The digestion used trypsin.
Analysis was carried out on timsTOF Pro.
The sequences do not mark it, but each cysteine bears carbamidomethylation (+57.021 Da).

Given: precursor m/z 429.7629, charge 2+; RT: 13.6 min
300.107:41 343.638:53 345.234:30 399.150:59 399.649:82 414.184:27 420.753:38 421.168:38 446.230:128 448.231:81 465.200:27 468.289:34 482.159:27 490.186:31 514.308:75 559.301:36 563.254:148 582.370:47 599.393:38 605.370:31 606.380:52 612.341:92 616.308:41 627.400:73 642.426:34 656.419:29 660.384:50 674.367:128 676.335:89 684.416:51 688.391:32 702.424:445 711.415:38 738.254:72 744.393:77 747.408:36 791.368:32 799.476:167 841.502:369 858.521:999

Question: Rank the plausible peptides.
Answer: RPFIIGR
Conf.: very strong
Other contenders: none close

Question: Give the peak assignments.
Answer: 420.753 -> precursor-H2O(2+); 514.308 -> b4; 605.370 -> y5; 627.400 -> b5; 656.419 -> a6; 684.416 -> b6; 702.424 -> y6; 858.521 -> precursor

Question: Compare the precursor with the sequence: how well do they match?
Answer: The calculated m/z equals 429.7691; accordingly, the error equals -14.3 ppm.

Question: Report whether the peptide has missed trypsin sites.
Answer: No, none.